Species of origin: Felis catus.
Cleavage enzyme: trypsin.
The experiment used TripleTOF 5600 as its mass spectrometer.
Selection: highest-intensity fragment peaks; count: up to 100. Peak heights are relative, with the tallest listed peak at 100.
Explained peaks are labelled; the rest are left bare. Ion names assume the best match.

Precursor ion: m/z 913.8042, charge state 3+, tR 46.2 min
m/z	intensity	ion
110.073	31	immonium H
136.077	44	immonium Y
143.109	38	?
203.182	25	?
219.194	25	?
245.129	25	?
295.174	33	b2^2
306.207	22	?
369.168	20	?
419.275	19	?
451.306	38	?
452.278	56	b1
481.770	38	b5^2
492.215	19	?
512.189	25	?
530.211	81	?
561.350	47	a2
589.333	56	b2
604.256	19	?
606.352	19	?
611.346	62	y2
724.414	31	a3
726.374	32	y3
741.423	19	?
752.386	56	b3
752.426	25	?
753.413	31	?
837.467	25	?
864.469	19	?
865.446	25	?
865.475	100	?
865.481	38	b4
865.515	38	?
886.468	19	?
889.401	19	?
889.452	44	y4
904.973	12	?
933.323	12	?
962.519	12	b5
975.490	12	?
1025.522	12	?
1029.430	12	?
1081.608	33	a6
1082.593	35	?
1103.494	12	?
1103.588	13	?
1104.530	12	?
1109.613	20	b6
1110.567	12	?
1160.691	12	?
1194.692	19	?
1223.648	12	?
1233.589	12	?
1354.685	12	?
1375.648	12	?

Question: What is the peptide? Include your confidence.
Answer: [iTRAQ8plex]-FHYLPFLPSTEDVYDC[Carbamidomethyl]K[iTRAQ8plex] (confidence 0.99)

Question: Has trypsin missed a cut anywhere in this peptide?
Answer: No missed cleavages.